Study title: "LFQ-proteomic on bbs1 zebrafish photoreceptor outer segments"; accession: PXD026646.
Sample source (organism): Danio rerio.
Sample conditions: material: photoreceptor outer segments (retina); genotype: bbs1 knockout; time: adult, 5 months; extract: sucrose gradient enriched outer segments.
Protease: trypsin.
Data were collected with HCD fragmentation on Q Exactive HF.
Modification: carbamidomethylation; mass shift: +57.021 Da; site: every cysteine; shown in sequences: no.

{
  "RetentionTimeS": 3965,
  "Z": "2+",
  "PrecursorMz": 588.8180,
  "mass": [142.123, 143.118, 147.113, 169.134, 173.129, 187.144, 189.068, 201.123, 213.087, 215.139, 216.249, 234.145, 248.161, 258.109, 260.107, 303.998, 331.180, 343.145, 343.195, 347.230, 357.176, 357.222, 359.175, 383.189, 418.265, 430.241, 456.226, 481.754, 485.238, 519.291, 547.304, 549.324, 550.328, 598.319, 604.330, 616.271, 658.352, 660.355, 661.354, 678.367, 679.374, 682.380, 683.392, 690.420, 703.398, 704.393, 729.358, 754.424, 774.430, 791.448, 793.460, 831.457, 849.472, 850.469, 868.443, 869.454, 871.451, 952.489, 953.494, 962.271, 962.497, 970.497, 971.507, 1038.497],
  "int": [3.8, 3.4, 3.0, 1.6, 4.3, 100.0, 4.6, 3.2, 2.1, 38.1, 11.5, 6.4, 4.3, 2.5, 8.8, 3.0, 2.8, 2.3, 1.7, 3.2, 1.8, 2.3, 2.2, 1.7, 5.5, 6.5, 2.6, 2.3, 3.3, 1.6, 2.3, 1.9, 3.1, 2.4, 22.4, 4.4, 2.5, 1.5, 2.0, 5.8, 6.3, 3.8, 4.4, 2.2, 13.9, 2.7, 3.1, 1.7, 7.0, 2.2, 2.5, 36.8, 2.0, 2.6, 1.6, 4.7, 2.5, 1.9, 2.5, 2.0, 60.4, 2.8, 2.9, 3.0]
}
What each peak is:
y1: 147.113
y2: 234.145
y3: 347.230
y4: 418.265
y5: 547.304
y6: 604.330
y7: 703.398
y8: 774.430
y9: 831.457
y10: 962.497
y10(2+): 481.754
b2: 215.139
y7-H2O(2+): 343.195
b5-H2O: 456.226
a2: 187.144
internal IS-CO: 173.129
internal MG: 189.068
internal IS: 201.123
internal GEA: 258.109
internal MGA: 260.107
internal AVGE: 357.176
internal MGAV: 359.175
Putative peptide: TIMGAVGEAISK
Confidence: near certain
Formula: C50H89N13O17S | Calculated monoisotopic mass: 1175.6220 Da | Precursor mass error: -0.5 ppm | Explained intensity: 72% | Bond coverage: 10 of 11 | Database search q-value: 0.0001 | Measured neutral mass: 1175.621 Da